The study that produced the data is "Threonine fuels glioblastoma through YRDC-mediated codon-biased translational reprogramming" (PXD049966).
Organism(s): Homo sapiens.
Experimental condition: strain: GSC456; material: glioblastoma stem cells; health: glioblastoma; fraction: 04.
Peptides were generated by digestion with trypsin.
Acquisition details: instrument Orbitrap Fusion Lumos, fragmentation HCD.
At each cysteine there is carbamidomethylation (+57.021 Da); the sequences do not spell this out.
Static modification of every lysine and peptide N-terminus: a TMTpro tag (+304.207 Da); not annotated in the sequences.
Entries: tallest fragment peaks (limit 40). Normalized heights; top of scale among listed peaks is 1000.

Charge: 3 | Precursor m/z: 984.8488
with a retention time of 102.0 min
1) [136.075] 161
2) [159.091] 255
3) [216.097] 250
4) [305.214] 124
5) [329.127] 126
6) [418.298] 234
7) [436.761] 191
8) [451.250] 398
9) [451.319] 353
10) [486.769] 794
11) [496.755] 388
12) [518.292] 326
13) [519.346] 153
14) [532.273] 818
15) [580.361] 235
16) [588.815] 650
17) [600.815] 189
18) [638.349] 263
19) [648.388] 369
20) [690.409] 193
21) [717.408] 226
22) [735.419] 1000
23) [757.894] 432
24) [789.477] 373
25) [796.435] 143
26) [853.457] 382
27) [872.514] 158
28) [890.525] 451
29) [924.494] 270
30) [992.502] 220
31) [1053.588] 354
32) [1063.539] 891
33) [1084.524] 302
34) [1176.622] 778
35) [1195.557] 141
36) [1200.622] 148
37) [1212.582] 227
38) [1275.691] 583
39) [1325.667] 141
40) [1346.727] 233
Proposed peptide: TLGNVTYM(+15.99)SQVLIQCAGSEEK
Estimated confidence: 0.98
Chemical formula: C114[13C]14H212N28[15N]4O42S2
Theoretical neutral mass: 2951.5229 Da
Matched intensity: 33%
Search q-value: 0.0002
From protein: Rho guanine nucleotide exchange factor 7 (ARHGEF7, Q14155)
Protein positions: 476-496
Protein's organism: Homo sapiens
Precursor neutral mass: 2951.525 Da
Order taken from the database: T1-L2, G3-N4, S9-L12, S18-E19
Peak annotations: 451.319 y1 | 580.361 y2 | 796.435 y4 | 853.457 y5 | 924.494 y6 | 1084.524 y7 | 1212.582 y8 | 1325.667 y9 | 519.346 b2 | 690.409 b4 | 789.477 b5 | 890.525 b6 | 1053.588 b7 | 1200.622 b8 | 1195.557 y8-NH3 | 872.514 b6-H2O | 216.097 int(AGS) | 136.075 imm. Y | 305.214 intact tag